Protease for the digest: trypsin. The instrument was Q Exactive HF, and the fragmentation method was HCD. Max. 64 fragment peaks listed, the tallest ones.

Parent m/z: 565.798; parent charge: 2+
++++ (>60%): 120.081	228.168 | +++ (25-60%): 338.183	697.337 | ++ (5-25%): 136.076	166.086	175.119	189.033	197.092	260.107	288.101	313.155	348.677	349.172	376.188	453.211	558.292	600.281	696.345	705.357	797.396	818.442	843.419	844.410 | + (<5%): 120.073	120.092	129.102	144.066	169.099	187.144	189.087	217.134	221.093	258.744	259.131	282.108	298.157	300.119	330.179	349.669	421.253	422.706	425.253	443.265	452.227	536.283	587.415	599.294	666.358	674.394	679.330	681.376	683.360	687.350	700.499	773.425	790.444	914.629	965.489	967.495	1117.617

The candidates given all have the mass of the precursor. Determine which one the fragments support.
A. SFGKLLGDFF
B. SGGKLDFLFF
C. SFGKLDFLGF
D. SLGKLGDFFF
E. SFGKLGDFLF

B, that is, SGGKLDFLFF. b and y ions matched in the spectrum: 3 for A, 7 for B, 1 for C, 3 for D and 2 for E.

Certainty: confident
Marked peaks:
mz,ion
166.086,y1
313.155,y2
330.179,b4
443.265,b5
558.292,b6
705.357,b7
818.442,b8
425.253,b5-H2O
687.350,b7-H2O
790.444,a8
376.188,int(LDF)
120.081,immonium F